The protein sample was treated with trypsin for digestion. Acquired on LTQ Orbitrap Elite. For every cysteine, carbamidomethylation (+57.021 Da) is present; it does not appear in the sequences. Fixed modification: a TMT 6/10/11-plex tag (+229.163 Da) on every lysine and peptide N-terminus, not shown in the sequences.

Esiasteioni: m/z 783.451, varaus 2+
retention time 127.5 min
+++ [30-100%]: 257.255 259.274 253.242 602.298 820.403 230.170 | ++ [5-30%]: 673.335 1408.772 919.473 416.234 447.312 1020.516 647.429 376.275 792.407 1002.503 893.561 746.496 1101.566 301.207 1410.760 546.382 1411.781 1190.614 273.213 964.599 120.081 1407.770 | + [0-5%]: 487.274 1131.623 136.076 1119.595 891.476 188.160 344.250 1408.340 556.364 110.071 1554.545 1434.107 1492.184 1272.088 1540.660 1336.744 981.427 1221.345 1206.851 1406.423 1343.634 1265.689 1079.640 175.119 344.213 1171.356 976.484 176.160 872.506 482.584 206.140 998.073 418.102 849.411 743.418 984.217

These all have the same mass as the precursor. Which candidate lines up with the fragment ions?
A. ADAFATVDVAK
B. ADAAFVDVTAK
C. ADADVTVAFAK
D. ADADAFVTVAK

D fits best. Matched b and y ion counts: 11 for A, 11 for B, 11 for C and 19 for D.

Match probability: 0.99
Annotated peaks:
602.298	b4
820.403	b6
230.170	whole tag
673.335	b5
919.473	b7
416.234	b2
447.312	y2
1020.516	b8
647.429	y4
376.275	y1
792.407	a6
1002.503	b8-H2O
893.561	y6
746.496	y5
1101.566	b9-H2O
301.207	b1
546.382	y3
1190.614	b10
273.213	a1
964.599	y7
120.081	imm F
487.274	b3
1119.595	b9
891.476	a7
1265.689	y10
1079.640	y8